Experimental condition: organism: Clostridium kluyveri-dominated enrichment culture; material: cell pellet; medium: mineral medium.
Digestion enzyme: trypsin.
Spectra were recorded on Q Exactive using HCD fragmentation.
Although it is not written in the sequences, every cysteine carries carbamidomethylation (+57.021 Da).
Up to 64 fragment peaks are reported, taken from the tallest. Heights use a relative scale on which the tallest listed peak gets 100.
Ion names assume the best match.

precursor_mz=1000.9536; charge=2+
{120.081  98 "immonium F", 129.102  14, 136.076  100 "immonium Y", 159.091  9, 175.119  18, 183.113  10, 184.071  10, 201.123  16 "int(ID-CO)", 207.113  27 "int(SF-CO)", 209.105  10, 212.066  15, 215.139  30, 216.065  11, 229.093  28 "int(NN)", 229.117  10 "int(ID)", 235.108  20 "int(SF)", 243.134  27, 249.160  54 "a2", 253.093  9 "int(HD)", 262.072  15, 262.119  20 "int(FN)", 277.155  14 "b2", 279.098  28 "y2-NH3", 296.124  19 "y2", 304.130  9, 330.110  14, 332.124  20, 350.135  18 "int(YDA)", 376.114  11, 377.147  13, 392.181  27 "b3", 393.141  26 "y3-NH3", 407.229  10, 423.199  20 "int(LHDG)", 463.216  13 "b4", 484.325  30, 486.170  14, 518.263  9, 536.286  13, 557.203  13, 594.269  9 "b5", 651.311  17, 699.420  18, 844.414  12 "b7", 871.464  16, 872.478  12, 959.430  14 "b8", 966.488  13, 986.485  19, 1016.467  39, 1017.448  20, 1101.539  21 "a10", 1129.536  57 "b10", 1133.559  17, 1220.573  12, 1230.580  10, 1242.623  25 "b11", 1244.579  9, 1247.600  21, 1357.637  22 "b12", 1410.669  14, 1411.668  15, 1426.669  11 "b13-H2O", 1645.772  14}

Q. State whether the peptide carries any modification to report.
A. Nope.

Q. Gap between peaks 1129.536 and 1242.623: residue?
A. The peaks are 113.087 apart, matching leucine or isoleucine (L/I) with residue mass 113.084.

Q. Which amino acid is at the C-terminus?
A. Y (tyrosine).

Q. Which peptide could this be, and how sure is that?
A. IYDAMLHDGLIDSFNNY (confident)